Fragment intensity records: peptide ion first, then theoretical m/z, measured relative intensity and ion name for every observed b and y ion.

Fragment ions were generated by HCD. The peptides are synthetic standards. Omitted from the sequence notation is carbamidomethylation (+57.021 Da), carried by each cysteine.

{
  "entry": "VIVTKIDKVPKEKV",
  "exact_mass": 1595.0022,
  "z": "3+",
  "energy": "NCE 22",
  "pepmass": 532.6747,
  "mz": [118.086, 213.160, 246.181, 300.689, 312.228, 350.224, 375.224, 413.276, 414.271, 449.292, 498.826, 528.327, 592.374, 600.372, 642.898, 654.455, 675.921, 692.432, 699.440, 739.969, 748.974, 769.482, 897.577, 996.645],
  "intensity": [30, 271, 11, 80, 36, 30, 6, 9, 91, 13, 131, 51, 30, 202, 183, 7, 11, 1000, 13, 52, 210, 37, 20, 18],
  "assignment": ["y1", "b2", "y2", "y5++", "b3", "y6++", "y3", "b4", "y7++", "b8++", "b9++", "y9++", "y10++", "y5", "y11++", "b6", "b12++", "y12++", "y6", "b13++", "y13++", "b7", "b8", "b9"]
}

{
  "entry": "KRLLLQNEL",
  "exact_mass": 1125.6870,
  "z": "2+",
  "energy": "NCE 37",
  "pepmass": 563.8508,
  "mz": [132.102, 285.203, 376.761, 398.287, 498.303, 511.371, 624.456, 752.514, 866.557, 995.600],
  "intensity": [1000, 206, 206, 171, 96, 631, 796, 979, 703, 276],
  "assignment": ["y1", "b2", "b6++", "b3", "b8++", "b4", "b5", "b6", "b7", "b8"]
}

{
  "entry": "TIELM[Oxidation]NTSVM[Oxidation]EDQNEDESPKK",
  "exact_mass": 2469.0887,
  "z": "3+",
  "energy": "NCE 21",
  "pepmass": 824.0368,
  "mz": [147.113, 215.139, 344.182, 372.261, 457.266, 459.293, 473.727, 537.757, 588.335, 595.270, 604.301, 659.792, 703.362, 718.344, 733.309, 782.843, 826.359, 832.405, 876.883, 933.905, 946.448, 1005.492, 1007.422, 1063.964, 1074.506, 1128.486, 1185.028, 1189.533, 1318.576],
  "intensity": [11, 526, 238, 26, 75, 34, 13, 34, 16, 11, 35, 15, 22, 17, 49, 24, 134, 9, 84, 239, 10, 9, 336, 360, 12, 1000, 7, 6, 6],
  "assignment": ["y1", "b2", "b3", "y3", "b4", "y4", "y8++", "y9++", "y5", "y10++", "b5", "y11++", "y6", "b6", "y12++", "y13++", "y14++", "y7", "y15++", "y16++", "y8", "b9", "y17++", "y18++", "y9", "y19++", "y20++", "y10", "y11"]
}

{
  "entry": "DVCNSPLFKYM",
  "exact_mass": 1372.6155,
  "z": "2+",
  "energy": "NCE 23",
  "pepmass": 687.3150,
  "mz": [150.058, 215.103, 313.122, 375.133, 441.217, 443.231, 489.176, 531.258, 576.208, 580.267, 588.285, 612.790, 629.802, 673.261, 701.369, 786.345, 798.422, 885.454, 933.413, 999.497, 1061.508, 1159.527, 1224.572],
  "intensity": [331, 265, 879, 339, 1000, 7, 103, 174, 540, 835, 371, 182, 27, 24, 28, 168, 582, 200, 427, 224, 225, 211, 123],
  "assignment": ["y1", "b2", "y2", "b3", "y3", "y7++", "b4", "b9++", "b5", "y9++", "y4", "b10++", "y10++", "b6", "y5", "b7", "y6", "y7", "b8", "y8", "b9", "y9", "b10"]
}